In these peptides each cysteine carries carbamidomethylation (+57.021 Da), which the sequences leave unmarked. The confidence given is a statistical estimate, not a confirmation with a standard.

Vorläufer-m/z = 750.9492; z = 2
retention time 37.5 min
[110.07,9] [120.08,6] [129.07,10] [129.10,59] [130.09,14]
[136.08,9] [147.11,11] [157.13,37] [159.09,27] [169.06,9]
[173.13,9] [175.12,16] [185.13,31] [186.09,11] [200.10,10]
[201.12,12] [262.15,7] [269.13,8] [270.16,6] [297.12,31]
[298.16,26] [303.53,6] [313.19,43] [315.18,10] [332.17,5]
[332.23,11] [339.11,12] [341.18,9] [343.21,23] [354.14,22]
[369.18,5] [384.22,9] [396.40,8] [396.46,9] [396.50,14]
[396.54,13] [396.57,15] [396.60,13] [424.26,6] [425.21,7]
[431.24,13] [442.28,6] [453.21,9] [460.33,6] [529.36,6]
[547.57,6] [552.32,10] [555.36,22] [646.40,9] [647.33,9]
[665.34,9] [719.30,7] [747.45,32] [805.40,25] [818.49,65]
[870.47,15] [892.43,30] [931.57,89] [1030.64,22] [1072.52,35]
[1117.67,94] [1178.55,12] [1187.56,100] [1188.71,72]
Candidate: ALQASVLATWKGKK (0.99)
Modified residues: none; Precursor error: +1.0 ppm; Bonds covered: 11 of 13; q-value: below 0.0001; Taxon: Schistosoma mansoni; Observed mass: 1499.884 Da; Residues the ladder does not order: A1-L2, G12-K13
Peaks accounted for:
[110.07,9][none] [120.08,6][none] [129.07,10][none] [129.10,59][y1-H2O+] [130.09,14][y1-NH3+]
[136.08,9][none] [147.11,11][y1+] [157.13,37][a2+] [159.09,27][immonium W] [169.06,9][none]
[173.13,9][none] [175.12,16][none] [185.13,31][b2+] [186.09,11][none] [200.10,10][internal QA]
[201.12,12][none] [262.15,7][none] [269.13,8][none] [270.16,6][none] [297.12,31][none]
[298.16,26][none] [303.53,6][none] [313.19,43][b3+] [315.18,10][internal WK] [332.17,5][none]
[332.23,11][y3+] [339.11,12][none] [341.18,9][none] [343.21,23][none] [354.14,22][none]
[369.18,5][none] [384.22,9][b4+] [396.40,8][none] [396.46,9][none] [396.50,14][none]
[396.54,13][none] [396.57,15][none] [396.60,13][none] [424.26,6][none] [425.21,7][none]
[431.24,13][none] [442.28,6][none] [453.21,9][none] [460.33,6][y4+] [529.36,6][none]
[547.57,6][none] [552.32,10][b6-H2O+] [555.36,22][none] [646.40,9][y5+] [647.33,9][none]
[665.34,9][none] [719.30,7][none] [747.45,32][y6+] [805.40,25][none] [818.49,65][y7+]
[870.47,15][none] [892.43,30][none] [931.57,89][y8+] [1030.64,22][y9+] [1072.52,35][none]
[1117.67,94][y10+] [1178.55,12][none] [1187.56,100][none] [1188.71,72][y11+]

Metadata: In terms of species, the sample is from Schistosoma mansoni. The sample: material: esophageal fragment; time: adult, 45 days after mouse infection. The sample was digested using trypsin.